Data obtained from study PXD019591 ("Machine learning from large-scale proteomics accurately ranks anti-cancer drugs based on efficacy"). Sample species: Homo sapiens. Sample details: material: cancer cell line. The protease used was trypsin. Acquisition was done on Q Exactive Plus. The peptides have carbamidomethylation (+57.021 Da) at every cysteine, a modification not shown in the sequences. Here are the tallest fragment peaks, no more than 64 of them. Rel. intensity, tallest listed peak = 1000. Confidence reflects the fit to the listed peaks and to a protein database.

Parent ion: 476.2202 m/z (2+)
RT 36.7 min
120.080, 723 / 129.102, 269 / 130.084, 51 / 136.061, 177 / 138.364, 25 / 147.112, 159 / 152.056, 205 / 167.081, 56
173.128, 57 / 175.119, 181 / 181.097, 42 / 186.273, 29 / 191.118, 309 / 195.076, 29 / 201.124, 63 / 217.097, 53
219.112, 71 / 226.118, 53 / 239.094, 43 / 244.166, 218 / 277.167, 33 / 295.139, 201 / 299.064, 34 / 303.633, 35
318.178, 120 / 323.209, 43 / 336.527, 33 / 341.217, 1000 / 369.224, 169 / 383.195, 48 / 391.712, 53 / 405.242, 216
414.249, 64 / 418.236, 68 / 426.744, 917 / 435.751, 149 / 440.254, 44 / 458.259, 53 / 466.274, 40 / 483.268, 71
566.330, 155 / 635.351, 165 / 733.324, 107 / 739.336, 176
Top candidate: AFS[Phospho]PQPPK
Match confidence: confident, 99%
Modifications: phosphorylation on S3; Chemical formula: C41H63N10O14P; Calculated mass: 950.4263 Da; Precursor error: -0.5 ppm; Matched intensity: 51%; Bonds covered: 5 of 7; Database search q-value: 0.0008; Protein match: Kinesin-like protein KIF13A (KIF13A, Q9H1H9); Taxon: Homo sapiens
Ions assigned: 147.112 [y1] | 244.166 [y2] | 341.217 [y3] | 566.330 [y5] | 733.324 [y6] | 219.112 [b2] | 129.102 [y1-H2O] | 130.084 [y1-NH3] | 323.209 [y3-H2O] | 635.351 [y6-H3PO4] | 318.178 [y6-H3PO4++] | 391.712 [y7-H3PO4++] | 191.118 [a2] | 226.118 [PQ internal] | 120.080 [Imm-F]